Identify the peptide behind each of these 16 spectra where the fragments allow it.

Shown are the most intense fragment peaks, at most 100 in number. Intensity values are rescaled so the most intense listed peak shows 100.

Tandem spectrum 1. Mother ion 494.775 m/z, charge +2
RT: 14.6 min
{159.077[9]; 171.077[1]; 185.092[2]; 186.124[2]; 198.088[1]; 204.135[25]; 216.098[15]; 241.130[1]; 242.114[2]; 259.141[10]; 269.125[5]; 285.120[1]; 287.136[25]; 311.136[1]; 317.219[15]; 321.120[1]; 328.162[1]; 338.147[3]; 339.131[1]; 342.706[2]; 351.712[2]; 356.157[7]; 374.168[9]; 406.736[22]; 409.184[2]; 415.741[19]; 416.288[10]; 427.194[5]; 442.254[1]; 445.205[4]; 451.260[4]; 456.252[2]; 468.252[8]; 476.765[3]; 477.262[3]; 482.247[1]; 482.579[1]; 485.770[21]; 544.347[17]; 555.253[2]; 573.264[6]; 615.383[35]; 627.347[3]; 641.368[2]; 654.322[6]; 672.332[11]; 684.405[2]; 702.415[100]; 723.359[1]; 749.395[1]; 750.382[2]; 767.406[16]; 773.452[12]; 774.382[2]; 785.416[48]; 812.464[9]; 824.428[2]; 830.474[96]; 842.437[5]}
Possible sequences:
* SAGASAQVLGK | firm
Chemical formula: C41H73N13O15; Precursor neutral mass: 987.535 Da
Explained peaks: 702.42 = y7, 830.47 = y9, 785.42 = b9, 615.38 = y6, 204.14 = y2, 287.14 = b4, 406.74 = y9-18^2, 485.77 = parent-18^2, 415.74 = y9^2, 544.35 = y5, 767.41 = b9-18, 216.10 = b3, 317.22 = y3, 773.45 = y8, 672.33 = b8, 416.29 = y4, 259.14 = a4, 812.46 = y9-18, 374.17 = b5, 159.08 = b2, 356.16 = b5-18, 654.32 = b8-18, 573.26 = b7, 427.19 = b6-18, 842.44 = b10, 269.13 = b4-18, 445.21 = b6, 451.26 = y10^2, 342.71 = y7-18^2, 555.25 = b7-18, 186.12 = y2-18, 351.71 = y7^2, 824.43 = b10-18, 684.41 = y7-18, 198.09 = b3-18, 442.25 = y10-18^2

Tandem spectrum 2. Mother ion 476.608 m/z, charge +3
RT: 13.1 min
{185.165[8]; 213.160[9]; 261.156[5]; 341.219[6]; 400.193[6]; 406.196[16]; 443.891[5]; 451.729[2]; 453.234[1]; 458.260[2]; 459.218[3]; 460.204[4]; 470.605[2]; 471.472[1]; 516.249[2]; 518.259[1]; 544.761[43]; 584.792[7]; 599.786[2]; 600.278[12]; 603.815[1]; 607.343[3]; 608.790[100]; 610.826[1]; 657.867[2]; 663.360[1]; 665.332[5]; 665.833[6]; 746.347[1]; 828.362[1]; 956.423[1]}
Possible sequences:
* LTEDKKEPLLNK | good
Chemical formula: C63H110N16O21; Precursor neutral mass: 1426.802 Da
Explained peaks: 261.16 = y2, 607.34 = y10^2, 657.87 = y11^2, 470.61 = parent-18^3

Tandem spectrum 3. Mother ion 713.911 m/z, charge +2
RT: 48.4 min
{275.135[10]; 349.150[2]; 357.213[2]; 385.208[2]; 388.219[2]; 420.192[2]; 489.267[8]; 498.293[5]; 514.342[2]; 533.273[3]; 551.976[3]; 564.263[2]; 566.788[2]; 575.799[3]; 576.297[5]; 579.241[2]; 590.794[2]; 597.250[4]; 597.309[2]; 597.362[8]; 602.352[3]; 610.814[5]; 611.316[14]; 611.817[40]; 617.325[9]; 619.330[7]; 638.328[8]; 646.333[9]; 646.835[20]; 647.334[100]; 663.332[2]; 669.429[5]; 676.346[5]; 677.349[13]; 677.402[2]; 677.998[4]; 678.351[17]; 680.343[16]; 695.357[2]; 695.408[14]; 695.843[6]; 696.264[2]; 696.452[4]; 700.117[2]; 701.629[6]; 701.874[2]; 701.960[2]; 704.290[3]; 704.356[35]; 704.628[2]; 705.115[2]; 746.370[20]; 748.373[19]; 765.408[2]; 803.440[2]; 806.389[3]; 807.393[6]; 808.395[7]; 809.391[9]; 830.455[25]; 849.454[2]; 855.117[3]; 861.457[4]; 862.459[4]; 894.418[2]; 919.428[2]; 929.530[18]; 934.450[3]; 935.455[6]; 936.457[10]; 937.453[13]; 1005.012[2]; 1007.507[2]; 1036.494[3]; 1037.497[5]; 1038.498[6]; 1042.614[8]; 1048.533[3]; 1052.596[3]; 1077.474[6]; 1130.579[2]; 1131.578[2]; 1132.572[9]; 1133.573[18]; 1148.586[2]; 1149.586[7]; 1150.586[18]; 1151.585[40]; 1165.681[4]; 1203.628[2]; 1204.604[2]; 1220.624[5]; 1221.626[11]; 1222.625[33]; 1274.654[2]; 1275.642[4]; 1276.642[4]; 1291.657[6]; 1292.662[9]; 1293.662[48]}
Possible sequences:
* LGDVLVLDNILDK | good
Chemical formula: C64H111N15O21; Precursor neutral mass: 1425.807 Da
Explained peaks: 830.46 = y7, 929.53 = y8, 1042.61 = y9, 597.36 = b6, 498.29 = b5, 1165.68 = b11, 602.35 = y5, 1052.60 = b10, 357.21 = y3-18, 385.21 = b4

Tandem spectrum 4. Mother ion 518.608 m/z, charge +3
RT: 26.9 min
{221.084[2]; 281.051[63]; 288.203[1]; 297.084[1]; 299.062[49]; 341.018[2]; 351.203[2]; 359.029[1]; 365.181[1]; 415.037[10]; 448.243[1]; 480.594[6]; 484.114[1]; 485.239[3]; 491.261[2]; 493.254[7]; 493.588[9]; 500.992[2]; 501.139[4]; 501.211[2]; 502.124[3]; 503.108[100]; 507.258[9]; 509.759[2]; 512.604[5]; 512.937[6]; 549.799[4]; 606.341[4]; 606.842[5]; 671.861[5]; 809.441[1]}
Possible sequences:
* NPMIDEVINQKPR | good
Chemical formula: C66H112N20O21S; Precursor neutral mass: 1552.802 Da
Explained peaks: 480.59 = y12^3, 512.94 = parent-17^3, 512.60 = parent-18^3, 606.84 = y10^2 13C, 671.86 = y11^2, 606.34 = y10^2, 549.80 = y9^2, 448.24 = y11^3

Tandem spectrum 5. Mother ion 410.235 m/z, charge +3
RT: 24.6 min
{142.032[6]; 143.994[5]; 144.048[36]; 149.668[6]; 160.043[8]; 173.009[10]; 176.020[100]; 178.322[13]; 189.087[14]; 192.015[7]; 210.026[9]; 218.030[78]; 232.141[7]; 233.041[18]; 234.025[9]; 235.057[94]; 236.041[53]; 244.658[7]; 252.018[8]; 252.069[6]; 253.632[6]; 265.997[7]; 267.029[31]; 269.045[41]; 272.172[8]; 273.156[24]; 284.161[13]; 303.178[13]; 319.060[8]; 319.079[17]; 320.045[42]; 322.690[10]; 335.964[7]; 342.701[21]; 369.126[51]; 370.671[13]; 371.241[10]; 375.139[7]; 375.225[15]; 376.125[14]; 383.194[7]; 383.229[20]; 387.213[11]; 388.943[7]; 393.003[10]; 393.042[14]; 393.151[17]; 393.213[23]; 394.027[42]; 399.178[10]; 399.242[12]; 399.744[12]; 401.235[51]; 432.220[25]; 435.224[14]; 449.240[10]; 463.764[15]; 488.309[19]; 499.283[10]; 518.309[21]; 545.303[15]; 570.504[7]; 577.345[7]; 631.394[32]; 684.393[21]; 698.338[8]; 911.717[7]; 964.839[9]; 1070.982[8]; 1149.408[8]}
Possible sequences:
* DKEVLVLEAGR | good
Chemical formula: C53H93N15O18; Precursor neutral mass: 1227.683 Da
Explained peaks: 432.22 = y4, 273.16 = y5^2, 684.39 = b6, 342.70 = b6^2, 545.30 = y5, 463.76 = b8^2, 303.18 = y3, 284.16 = b5-18^2, 399.74 = b7^2 13C, 399.24 = b7^2, 322.69 = y6^2, 499.28 = b9^2, 232.14 = y2

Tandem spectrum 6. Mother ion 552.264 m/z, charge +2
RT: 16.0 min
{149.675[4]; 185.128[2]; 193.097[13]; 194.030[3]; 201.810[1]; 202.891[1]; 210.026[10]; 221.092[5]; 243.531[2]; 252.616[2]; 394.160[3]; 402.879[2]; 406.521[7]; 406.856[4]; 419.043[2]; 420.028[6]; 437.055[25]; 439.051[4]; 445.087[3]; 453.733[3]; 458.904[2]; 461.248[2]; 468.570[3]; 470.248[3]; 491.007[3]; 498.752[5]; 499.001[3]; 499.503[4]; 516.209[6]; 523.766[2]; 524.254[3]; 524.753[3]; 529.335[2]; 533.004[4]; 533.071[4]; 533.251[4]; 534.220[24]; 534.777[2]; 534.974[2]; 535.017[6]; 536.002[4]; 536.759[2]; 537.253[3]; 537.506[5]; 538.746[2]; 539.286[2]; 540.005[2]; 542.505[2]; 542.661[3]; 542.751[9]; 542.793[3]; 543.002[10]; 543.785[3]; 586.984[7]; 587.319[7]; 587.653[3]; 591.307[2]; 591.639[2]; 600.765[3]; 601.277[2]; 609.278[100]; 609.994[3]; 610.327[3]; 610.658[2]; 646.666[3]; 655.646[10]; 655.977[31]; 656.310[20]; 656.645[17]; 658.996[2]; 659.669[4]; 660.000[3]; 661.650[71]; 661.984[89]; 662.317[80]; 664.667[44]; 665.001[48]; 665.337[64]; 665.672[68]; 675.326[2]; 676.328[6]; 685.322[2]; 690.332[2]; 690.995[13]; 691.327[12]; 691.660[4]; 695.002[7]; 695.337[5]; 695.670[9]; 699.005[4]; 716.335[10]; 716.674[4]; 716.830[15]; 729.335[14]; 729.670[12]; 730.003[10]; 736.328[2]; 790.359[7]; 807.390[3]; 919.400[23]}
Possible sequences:
* AIEDDENGLK | good
Chemical formula: C45H74N12O20; Precursor neutral mass: 1102.513 Da
Explained peaks: 919.40 = y8, 790.36 = y7, 675.33 = y6, 185.13 = b2

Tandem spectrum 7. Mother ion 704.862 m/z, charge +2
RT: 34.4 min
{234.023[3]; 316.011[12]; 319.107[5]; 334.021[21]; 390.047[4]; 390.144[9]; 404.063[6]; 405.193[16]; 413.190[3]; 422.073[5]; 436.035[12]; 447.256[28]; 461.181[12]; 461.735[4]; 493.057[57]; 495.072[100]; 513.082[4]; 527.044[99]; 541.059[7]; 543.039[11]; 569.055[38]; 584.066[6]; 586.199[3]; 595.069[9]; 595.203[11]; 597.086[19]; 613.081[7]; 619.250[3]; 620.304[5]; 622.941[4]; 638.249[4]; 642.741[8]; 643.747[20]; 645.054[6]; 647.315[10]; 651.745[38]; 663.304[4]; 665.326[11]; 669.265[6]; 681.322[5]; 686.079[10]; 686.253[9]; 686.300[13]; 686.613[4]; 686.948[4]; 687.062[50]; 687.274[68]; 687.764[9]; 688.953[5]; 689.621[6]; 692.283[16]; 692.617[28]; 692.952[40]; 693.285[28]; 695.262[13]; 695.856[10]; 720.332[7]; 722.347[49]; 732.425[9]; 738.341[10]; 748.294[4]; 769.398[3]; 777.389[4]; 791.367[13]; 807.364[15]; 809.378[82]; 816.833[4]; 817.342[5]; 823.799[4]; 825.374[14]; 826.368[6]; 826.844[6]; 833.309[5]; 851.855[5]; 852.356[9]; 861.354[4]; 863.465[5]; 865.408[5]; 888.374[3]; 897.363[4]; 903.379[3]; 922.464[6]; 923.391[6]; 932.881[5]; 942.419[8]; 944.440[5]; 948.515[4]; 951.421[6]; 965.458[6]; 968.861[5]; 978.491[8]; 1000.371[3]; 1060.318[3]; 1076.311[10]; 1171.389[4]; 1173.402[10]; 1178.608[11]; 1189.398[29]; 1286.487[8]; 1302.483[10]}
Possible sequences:
* VMSLDMGTVVAGTK | good
Chemical formula: C59H105N15O20S2; Precursor neutral mass: 1407.709 Da
Explained peaks: 1178.61 = y12, 695.86 = parent-18^2, 732.43 = y8, 978.49 = y10, 863.47 = y9

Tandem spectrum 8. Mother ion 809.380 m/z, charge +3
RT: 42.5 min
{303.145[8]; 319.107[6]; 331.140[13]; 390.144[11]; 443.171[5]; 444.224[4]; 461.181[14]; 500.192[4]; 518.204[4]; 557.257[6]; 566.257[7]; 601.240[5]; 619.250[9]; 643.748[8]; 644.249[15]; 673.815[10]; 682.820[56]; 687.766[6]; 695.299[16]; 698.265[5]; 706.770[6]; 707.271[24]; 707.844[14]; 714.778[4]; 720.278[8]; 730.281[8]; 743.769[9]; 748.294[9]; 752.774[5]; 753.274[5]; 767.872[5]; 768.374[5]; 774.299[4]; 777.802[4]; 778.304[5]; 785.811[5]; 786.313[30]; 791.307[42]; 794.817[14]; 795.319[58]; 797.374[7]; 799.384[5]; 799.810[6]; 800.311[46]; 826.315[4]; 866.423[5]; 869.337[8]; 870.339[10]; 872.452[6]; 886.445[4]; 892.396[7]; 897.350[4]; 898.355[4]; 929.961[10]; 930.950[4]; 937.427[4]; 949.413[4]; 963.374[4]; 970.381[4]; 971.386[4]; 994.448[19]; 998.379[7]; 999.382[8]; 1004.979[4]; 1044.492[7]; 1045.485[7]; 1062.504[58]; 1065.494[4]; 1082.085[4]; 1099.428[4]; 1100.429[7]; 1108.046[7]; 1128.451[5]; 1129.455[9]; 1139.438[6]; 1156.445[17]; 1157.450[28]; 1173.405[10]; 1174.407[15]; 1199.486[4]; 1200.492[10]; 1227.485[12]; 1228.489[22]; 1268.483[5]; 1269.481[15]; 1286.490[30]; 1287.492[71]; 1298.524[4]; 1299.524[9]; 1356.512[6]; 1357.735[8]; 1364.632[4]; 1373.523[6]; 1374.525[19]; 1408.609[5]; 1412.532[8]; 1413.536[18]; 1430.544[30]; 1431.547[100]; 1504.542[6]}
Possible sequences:
* GIGGYGNC[Carbamidomethyl]IGIPTTAGEIEFDER | good
Chemical formula: C104H160N28O37S; Precursor neutral mass: 2425.118 Da
Explained peaks: 1062.50 = b11, 682.82 = y12^2, 994.45 = y8, 695.30 = y5, 673.82 = y12-18^2, 1045.49 = b11-17, 566.26 = y4, 1044.49 = b11-18, 892.40 = b9, 768.37 = y14^2 13C, 767.87 = y14^2, 937.43 = y7, 949.41 = b10, 1364.63 = y12, 1065.49 = y9

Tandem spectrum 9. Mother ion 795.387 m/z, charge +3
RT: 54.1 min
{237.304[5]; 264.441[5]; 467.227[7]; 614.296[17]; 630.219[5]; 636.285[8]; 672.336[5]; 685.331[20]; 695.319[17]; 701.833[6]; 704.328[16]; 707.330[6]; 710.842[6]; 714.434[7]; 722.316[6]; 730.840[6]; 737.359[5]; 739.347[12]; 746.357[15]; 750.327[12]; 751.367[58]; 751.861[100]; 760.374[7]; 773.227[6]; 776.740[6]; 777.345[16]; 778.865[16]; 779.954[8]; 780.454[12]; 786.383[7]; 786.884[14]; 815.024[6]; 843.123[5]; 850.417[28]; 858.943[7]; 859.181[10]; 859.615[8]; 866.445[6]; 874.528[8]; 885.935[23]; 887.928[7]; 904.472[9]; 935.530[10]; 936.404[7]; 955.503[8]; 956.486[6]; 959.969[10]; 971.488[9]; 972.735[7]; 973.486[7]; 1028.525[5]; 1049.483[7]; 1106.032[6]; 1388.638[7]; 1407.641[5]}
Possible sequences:
* ELGAC[Carbamidomethyl]VIDIGEDVTQVAFYER | good
Chemical formula: C104H162N26O36S; Precursor neutral mass: 2383.139 Da
Explained peaks: 685.33 = y5, 614.30 = y4, 971.49 = b9, 467.23 = y3, 707.33 = y12^2

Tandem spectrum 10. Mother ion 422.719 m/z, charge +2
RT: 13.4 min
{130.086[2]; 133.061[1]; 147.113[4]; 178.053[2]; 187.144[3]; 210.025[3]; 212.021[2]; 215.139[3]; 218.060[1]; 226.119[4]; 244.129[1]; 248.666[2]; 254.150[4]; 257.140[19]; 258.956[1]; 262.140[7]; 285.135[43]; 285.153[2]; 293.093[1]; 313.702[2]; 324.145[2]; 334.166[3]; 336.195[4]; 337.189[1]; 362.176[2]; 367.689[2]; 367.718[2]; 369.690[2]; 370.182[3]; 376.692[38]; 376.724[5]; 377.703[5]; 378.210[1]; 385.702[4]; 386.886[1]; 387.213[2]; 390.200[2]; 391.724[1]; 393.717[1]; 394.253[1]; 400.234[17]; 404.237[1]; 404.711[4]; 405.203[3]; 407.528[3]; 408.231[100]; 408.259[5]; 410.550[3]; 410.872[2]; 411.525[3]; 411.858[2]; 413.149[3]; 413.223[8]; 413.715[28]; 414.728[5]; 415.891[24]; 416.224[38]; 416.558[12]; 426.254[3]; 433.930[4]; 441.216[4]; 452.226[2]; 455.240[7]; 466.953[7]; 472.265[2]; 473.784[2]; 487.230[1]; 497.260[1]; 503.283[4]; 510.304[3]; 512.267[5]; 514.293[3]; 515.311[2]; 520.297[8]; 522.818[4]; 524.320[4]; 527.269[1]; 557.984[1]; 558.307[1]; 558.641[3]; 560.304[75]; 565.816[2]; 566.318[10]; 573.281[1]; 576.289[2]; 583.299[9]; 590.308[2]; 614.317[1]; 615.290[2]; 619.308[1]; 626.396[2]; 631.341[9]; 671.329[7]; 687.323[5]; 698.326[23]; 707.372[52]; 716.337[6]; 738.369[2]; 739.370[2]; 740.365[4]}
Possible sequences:
* HFGLQDK | firm
Chemical formula: C38H57N11O11; Precursor neutral mass: 843.423 Da
Explained peaks: 560.30 = y5, 707.37 = y6, 285.14 = b2, 413.72 = parent-18^2, 698.33 = b6, 257.14 = a2, 583.30 = b5, 262.14 = y2, 455.24 = b4, 503.28 = y4, 147.11 = y1, 390.20 = y3, 324.15 = b3-18, 130.09 = y1-17, 244.13 = y2-18

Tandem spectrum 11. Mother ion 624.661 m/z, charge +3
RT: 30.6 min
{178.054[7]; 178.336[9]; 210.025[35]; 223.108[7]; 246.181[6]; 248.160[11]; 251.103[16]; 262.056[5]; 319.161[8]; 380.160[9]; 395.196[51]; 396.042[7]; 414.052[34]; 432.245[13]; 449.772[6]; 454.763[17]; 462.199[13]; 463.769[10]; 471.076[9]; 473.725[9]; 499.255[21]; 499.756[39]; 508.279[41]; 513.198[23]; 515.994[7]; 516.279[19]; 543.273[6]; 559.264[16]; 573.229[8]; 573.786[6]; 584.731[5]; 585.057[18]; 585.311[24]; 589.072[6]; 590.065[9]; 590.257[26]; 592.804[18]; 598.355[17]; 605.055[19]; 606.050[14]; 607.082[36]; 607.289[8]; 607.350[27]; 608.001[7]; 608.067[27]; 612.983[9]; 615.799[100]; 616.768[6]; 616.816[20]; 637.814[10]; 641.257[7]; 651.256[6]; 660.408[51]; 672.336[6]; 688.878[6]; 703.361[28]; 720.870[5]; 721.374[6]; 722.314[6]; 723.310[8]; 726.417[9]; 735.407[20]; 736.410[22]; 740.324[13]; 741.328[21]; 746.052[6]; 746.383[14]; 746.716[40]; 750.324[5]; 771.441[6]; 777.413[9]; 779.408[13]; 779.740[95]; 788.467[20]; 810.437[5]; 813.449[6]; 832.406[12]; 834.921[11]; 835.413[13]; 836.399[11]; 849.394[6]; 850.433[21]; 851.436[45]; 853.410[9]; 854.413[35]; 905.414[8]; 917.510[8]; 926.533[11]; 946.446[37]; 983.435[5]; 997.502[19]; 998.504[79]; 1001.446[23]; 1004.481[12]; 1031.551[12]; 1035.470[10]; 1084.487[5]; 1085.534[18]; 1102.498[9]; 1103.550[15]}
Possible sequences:
* KDQLLQSLNEGDVIDGK | good
Chemical formula: C79H134N22O30; Precursor neutral mass: 1870.961 Da
Explained peaks: 946.45 = y9, 703.36 = y7, 585.31 = b10^2, 598.36 = b5, 454.76 = b8-18^2, 432.25 = y4, 832.41 = y8, 834.92 = b15^2, 926.53 = b8, 463.77 = b8^2, 637.81 = y12^2, 777.41 = b14^2, 473.73 = y9^2, 726.42 = b6, 319.16 = y3, 813.45 = b7, 573.79 = y11^2, 721.37 = b13^2 13C, 720.87 = b13^2

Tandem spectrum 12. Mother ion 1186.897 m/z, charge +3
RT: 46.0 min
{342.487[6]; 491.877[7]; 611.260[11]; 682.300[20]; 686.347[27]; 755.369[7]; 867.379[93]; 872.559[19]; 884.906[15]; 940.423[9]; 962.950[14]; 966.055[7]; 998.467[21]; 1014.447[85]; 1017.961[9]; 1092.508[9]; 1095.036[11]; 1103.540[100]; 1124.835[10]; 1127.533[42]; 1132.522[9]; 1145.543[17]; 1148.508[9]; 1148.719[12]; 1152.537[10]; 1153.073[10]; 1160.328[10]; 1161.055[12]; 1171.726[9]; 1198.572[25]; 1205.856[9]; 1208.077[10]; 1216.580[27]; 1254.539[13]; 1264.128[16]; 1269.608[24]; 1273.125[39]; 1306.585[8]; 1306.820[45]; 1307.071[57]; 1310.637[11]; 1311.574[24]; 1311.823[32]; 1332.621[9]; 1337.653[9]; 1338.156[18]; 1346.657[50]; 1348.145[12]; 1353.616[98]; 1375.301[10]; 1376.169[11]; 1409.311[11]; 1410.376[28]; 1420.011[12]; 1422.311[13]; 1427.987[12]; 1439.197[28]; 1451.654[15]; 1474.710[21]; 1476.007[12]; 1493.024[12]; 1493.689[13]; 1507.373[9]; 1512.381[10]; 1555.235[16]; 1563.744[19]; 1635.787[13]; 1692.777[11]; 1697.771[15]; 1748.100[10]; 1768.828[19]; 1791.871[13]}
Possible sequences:
* TIDYHFYGQEVPIAGVAGDQQAALFGQAC[Carbamidomethyl]FER | good
Chemical formula: C160H232N42O49S; Precursor neutral mass: 3557.669 Da
Explained peaks: 1103.54 = y21^2, 1353.62 = b11, 867.38 = y7, 1014.45 = y8, 1346.66 = b25^2, 1127.53 = y9, 1273.13 = b24^2, 1439.20 = b27^2, 1216.58 = b23^2, 1198.57 = y10, 1269.61 = y11, 1474.71 = b28^2, 998.47 = y19^2, 682.30 = y5, 1563.74 = b13, 1768.83 = y16, 1338.16 = b25-17^2, 1145.54 = b21^2, 1264.13 = b24-18^2, 1697.77 = y15, 884.91 = y16^2, 962.95 = y18^2, 1254.54 = b10, 1692.78 = b31^2, 611.26 = y4, 1095.04 = y21-17^2, 1208.08 = b23-17^2, 1153.07 = y22^2, 1337.65 = b25-18^2, 940.42 = b7

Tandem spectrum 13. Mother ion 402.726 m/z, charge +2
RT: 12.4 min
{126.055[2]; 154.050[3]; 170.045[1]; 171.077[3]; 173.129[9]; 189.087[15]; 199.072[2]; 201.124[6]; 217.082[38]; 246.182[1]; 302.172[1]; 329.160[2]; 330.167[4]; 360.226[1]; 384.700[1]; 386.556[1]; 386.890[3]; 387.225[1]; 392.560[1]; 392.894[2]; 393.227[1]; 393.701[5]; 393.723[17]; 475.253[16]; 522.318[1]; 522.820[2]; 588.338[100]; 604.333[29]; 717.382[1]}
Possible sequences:
* SITQEVK | fair
Precursor neutral mass: 803.437 Da
Explained peaks: 604.33 = y5, 393.72 = parent-18^2, 173.13 = a2, 201.12 = b2, 246.18 = y2, 302.17 = b3

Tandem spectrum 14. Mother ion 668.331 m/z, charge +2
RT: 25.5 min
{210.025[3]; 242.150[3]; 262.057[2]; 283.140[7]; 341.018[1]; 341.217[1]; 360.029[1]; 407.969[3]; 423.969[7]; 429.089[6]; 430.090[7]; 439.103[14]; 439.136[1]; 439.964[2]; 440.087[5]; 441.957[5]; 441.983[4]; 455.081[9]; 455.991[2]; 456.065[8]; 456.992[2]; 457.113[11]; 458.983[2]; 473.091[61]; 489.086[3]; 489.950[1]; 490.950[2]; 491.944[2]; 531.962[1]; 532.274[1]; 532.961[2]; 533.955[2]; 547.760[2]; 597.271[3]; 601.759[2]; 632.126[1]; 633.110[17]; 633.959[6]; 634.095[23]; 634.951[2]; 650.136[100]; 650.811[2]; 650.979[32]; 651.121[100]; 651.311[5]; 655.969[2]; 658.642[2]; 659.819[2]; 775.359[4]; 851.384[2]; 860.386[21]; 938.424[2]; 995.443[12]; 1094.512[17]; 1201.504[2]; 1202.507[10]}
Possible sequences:
* LQVGYNEDEIR | good
Chemical formula: C57H90N16O21; Precursor neutral mass: 1334.647 Da
Explained peaks: 1094.51 = y9, 995.44 = y8, 775.36 = y6, 242.15 = b2, 547.76 = y9^2, 659.82 = parent-17^2, 938.42 = y7, 341.22 = b3, 532.27 = y4

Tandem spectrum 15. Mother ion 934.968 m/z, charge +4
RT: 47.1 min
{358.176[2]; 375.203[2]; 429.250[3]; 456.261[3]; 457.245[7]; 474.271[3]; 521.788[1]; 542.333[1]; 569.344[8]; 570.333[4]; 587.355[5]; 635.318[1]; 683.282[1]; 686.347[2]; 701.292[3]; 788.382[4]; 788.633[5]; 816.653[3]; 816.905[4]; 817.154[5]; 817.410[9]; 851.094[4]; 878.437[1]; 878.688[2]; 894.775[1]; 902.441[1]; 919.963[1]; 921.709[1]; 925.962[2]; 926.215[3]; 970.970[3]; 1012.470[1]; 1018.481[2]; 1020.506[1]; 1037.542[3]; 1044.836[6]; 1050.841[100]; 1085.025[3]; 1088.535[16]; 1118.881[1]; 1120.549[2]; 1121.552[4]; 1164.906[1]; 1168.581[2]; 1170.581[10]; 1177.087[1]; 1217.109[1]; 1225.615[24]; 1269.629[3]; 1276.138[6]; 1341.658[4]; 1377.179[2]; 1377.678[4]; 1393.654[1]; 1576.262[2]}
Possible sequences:
* QVFVIPGNEAMTPIAEVHTEISESDHQAILDFAK | good
Chemical formula: C166H258N42O54S; Precursor neutral mass: 3735.843 Da
Explained peaks: 1050.84 = y29^3, 1225.62 = y22^2, 1088.54 = y30^3, 1170.58 = y32^3, 817.41 = y22^3, 569.34 = b5-18, 457.25 = b4-17, 1276.14 = y23^2, 587.36 = b5, 1341.66 = y24^2, 851.09 = y23^3, 1121.55 = y31^3, 570.33 = b5-17, 1377.68 = y25^2 13C, 1269.63 = b12-18, 1037.54 = b10-18, 456.26 = b4-18, 970.97 = y17^2, 1085.03 = y19^2, 474.27 = b4, 1168.58 = b11-18, 1120.55 = y20^2, 1377.18 = y25^2, 358.18 = b3-17, 375.20 = b3, 1018.48 = y28^3, 1177.09 = y21^2, 902.44 = y16^2, 1020.51 = y18^2, 1217.11 = y22-17^2, 521.79 = y9^2, 894.78 = y24^3

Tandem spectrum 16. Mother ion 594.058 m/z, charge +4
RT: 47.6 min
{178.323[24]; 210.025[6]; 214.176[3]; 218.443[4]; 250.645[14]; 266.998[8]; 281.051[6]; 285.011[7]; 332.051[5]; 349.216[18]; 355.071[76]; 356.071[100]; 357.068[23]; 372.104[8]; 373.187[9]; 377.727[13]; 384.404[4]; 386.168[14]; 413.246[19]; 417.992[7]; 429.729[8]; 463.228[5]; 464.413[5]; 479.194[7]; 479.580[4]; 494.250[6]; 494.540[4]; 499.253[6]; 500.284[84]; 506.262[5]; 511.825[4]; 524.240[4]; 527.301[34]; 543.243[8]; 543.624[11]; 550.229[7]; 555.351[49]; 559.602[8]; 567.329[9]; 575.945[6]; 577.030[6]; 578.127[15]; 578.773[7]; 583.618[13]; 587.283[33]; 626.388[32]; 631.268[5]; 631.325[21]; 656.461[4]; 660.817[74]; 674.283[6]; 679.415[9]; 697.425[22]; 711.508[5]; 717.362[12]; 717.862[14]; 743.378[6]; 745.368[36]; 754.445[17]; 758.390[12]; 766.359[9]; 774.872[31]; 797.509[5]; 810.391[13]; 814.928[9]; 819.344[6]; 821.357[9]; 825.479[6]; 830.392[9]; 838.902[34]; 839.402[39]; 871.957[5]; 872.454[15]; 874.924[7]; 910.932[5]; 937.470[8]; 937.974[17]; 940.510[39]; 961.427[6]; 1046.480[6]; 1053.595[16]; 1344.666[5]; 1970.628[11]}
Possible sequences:
* TQILVAAGADLFGEEINMPQQK | firm
Chemical formula: C104H169N27O34S; Precursor neutral mass: 2372.203 Da
Explained peaks: 500.28 = y4, 660.82 = y11^2, 555.35 = b5, 839.40 = y15^2 13C, 940.51 = b10, 745.37 = y6, 838.90 = y15^2, 587.28 = y10^2, 626.39 = b6, 774.87 = y13^2, 697.43 = b7, 631.33 = y5, 754.45 = b8, 1053.60 = b11, 250.65 = y4^2, 717.86 = y12^2 13C, 810.39 = y14^2, 717.36 = y12^2, 373.19 = y6^2, 679.42 = b7-18, 830.39 = y15-17^2, 766.36 = y13-17^2, 429.73 = y7^2, 578.77 = y10-17^2, 825.48 = b9, 494.25 = y8^2

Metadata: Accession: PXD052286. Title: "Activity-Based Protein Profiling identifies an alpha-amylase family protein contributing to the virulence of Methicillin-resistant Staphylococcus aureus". The sample originates from Staphylococcus aureus. Conditions of this sample: strain: USA300 JE2; material: cells; medium: tryptic soy agar with 100 mM MgCl2; time: 24 h growth; extract: streptavidin enrichment of probe-labelled proteins. Proteins were cut into peptides with trypsin. Instrument used: LTQ Orbitrap. Fragmentation used: CID.